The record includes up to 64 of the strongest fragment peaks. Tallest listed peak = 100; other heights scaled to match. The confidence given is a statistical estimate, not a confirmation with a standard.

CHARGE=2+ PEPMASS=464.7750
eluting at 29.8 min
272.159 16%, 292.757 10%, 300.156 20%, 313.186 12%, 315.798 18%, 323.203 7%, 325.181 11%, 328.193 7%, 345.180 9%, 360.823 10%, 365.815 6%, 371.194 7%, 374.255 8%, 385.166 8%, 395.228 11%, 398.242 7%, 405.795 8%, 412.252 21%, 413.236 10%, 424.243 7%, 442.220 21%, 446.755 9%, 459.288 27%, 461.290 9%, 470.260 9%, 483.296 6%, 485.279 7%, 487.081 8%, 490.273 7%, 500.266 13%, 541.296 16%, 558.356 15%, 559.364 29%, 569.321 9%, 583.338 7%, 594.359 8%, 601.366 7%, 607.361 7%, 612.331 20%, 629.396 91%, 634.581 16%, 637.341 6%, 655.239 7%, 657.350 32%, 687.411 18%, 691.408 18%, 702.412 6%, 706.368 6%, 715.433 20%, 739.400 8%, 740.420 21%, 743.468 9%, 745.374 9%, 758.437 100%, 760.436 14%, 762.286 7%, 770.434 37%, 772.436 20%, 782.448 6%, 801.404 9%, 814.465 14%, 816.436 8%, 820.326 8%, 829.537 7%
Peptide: (cam)-LEAVLQAK
Match confidence: 80%
Runners-up: nothing close
Explained peaks: 272.159 a2 | 300.156 b2 | 313.186 int LQA | 371.194 b3 | 412.252 int AVLQ | 413.236 int EAVL | 459.288 y4 | 470.260 b4 | 558.356 y5 | 583.338 b5 | 629.396 y6 | 740.420 y7-H2O | 758.437 y7 | 782.448 b7

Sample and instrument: For digestion, trypsin was used. Measured on timsTOF Pro.